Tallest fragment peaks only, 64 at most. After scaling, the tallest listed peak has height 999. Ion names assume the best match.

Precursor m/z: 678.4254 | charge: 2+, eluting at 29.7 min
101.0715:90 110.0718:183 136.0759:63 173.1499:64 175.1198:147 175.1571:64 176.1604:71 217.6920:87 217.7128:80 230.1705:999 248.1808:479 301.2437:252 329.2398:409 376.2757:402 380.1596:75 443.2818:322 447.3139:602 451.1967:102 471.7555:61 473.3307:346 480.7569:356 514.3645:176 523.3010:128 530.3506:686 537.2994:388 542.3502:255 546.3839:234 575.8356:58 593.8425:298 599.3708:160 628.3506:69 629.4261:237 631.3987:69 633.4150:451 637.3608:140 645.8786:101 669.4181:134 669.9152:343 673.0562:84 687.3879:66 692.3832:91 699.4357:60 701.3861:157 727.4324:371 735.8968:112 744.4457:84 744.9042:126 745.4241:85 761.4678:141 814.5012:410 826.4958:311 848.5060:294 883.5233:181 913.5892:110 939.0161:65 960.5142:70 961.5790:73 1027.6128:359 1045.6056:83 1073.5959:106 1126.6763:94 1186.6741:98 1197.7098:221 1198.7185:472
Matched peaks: 376.28 is y1 +K(tmt); 473.33 is y2 +P; 530.35 is y3 +G; 629.43 is y4 +V; 814.50 is y6 +GQ; 1027.61 is y8 +NV; 329.24 is b1 +(tmt)-V; 443.28 is b2 +N; 542.35 is b3 +V; 599.37 is b4 +G; 727.43 is b5 +Q; 826.50 is b6 +V; 883.52 is b7 +G; 301.24 is a1; 699.44 is a5; 669.42 is p-H2O^2; 669.92 is p-NH3^2; 101.07 is imm Q; 230.17 is whole tag
Peptide call: (tmt)-VNVGQVGPK(tmt) (confidence 99%)
Modified residues: a TMT 6/10/11-plex tag on the N-terminus and a TMT 6/10/11-plex tag on K9
Chemical formula: C55[13C]8H108N14[15N]2O16
Calculated monoisotopic mass: 1354.8338 Da
Observed mass: 1354.836 Da
Looks chimeric with: (tmt)-RGNNTTSLLSQSVAK(tmt), charge 3, m/z 678.73; its peaks: 447.31 is y2; 546.38 is y3; 633.42 is y4; 848.51 is y6; 960.51 is b7; 1073.60 is b8; 1186.67 is b9

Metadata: The sample derives from Rattus norvegicus. Sample conditions: material: adenohypophysis; multiplexed conditions: negative control and GnRH (gonadorelin) treated. Digestion enzyme: trypsin. The instrument in this experiment was Q Exactive HF; ions were fragmented by HCD.